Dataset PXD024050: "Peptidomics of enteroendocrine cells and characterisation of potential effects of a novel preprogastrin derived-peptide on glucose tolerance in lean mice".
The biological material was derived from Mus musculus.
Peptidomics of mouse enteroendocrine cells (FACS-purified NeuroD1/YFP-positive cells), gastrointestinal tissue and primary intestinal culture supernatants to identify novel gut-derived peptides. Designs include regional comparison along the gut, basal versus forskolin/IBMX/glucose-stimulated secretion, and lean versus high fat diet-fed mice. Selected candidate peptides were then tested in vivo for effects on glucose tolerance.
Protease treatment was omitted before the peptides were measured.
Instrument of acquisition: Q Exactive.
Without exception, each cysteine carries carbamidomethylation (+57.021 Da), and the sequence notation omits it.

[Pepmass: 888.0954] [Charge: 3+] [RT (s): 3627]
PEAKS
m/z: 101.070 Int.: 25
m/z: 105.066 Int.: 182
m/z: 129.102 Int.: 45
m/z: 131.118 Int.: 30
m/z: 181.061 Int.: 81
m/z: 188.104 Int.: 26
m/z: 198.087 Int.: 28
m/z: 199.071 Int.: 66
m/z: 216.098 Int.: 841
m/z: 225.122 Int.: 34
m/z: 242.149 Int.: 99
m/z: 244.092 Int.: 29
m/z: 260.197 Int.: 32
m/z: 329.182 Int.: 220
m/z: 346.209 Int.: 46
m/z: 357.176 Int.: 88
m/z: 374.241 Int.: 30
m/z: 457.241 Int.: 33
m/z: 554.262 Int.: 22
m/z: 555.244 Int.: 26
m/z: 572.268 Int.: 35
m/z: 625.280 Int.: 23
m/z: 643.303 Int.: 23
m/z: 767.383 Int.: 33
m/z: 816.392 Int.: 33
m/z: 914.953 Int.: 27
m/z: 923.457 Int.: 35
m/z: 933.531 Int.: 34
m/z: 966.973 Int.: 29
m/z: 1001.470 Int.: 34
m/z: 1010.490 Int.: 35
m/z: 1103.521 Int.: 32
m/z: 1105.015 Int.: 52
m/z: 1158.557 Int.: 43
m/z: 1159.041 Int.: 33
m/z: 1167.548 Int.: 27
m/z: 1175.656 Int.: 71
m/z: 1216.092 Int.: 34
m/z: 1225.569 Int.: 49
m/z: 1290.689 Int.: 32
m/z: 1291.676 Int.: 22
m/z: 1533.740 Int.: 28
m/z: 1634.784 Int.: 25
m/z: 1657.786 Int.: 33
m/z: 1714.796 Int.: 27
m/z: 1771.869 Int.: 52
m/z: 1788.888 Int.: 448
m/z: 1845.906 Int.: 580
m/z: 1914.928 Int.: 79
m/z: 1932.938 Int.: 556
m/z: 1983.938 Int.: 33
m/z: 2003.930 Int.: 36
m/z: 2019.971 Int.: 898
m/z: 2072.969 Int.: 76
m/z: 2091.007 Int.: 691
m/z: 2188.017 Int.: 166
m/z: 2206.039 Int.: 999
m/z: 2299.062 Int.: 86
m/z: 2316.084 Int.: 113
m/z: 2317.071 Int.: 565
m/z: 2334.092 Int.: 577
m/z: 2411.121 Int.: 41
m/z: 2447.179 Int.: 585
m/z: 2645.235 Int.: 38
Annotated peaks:
imm(Q)	101.07
a2	188.10
b2-H2O	198.09
b2-NH3	199.07
b2	216.10
QL internal	242.15
QD internal	244.09
y2	260.20
b3	329.18
LQD internal	357.18
y3	374.24
b4	457.24
b5-H2O	554.26
b5-NH3	555.24
b5	572.27
b6	643.30
y12++	767.38
y22+++	816.39
y16-NH3++	914.95
y16++	923.46
y7	933.53
y17++	966.97
y18++	1010.49
y20++	1103.52
y21-NH3++	1159.04
y21++	1167.55
y9	1175.66
y10	1290.69
y15-NH3	1771.87
y15	1788.89
y16	1845.91
y17-H2O	1914.93
y17	1932.94
y18	2019.97
y19	2091.01
y20-H2O	2188.02
y20	2206.04
y21-H2O	2316.08
y21-NH3	2317.07
y21	2334.09
y22	2447.18
Call: SQLQDASSGPGTNEDLEQRQFNKL
Certainty: firm, 99%
Formula: C110H176N34O43; Calculated monoisotopic mass: 2661.2631 Da; Mass error: +0.5 ppm; Share of listed intensity explained: 88%; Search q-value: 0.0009; From protein: Gastrin (Gast, P48757); Protein's organism: Mus musculus; Precursor neutral mass: 2661.264 Da; Order not shown by the fragments: S1-Q2, P10-T12, N13-E14, L16-E17, Q18-F21, K23-L24